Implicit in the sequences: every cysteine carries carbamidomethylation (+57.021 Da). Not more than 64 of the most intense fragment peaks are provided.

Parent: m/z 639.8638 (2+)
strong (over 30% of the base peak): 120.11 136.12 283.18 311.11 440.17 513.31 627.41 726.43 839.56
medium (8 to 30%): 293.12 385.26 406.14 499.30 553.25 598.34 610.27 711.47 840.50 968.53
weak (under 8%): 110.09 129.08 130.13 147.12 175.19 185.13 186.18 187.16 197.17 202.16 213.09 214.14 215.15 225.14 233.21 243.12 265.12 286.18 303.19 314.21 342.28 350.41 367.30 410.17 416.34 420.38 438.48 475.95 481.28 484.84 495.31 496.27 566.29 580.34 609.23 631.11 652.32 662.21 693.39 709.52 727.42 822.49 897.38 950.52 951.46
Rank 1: FYELVNPLRK
Conf.: 99%
Modifications: none
Formula: C61H95N15O15
Calculated monoisotopic mass: 1277.7132 Da
Observed mass: 1277.713 Da
Peak labels: y1-18 = 129.08, imm(Y) = 136.12, y1 = 147.12, a2 = 283.18, y2-17 = 286.18, b2-18 = 293.12, y2 = 303.19, b2 = 311.11, y5^2+ = 314.21, y3 = 416.34, y7^2+ = 420.38, b3 = 440.17, y8^2+ = 484.84, y4-18 = 495.31, y4-17 = 496.27, y4 = 513.31, b4 = 553.25, y9^2+ = 566.29, y5-17 = 610.27, y5 = 627.41, b5 = 652.32, y6 = 726.43, y6 13C = 727.42, y7-17 = 822.49, y7 = 839.56, y7 13C = 840.50, y8-18 = 950.52, y8 = 968.53

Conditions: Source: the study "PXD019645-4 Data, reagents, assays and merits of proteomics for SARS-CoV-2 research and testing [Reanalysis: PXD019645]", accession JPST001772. Proteolysis: trypsin. Mass spectrometer used: Orbitrap Fusion Lumos. Low-resolution MS/MS; allow 0.5 m/z on fragment masses.